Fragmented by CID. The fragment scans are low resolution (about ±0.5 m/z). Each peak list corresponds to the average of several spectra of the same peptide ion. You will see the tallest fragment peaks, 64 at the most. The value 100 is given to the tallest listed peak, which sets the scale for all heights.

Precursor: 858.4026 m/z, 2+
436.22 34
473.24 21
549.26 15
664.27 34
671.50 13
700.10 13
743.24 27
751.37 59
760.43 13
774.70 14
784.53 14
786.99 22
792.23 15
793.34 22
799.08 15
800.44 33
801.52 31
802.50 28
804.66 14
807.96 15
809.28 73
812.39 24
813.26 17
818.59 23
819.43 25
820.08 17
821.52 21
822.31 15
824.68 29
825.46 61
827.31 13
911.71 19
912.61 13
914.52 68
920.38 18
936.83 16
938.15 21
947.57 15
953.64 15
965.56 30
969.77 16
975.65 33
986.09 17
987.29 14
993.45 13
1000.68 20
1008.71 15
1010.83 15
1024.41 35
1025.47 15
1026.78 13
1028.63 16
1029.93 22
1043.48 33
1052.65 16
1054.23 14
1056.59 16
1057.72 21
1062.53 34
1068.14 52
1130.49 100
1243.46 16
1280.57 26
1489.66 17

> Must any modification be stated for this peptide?
Yes. The peptide carries the following: carbamidomethylation on C13.

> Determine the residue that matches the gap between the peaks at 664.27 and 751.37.
Spacing 87.10 -> serine (S), residue mass 87.03.

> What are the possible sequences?
IIDMLSEYSDITC(+57.02)R (prob. 0.99)

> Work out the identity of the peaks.
y3 436.22, b4 473.24, y4 549.26, y5 664.27, y6 751.37, b7-H2O 784.53, y7 914.52, b8-H2O 947.57, b8 965.56, y8 1043.48, b9 1052.65, y9 1130.49, y10 1243.46, b11 1280.57, y12 1489.66

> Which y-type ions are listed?
y3, y4, y5, y6, y7, y8, y9, y10 and y12.

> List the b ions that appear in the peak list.
b4, b8, b9 and b11.

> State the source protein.
Adenylosuccinate synthetase (Adss, Q8IDF6), residues 32 to 45.

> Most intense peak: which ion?
m/z 1130.49 represents y9, namely the last 9 residues (SEYSDITCR), charge 1+.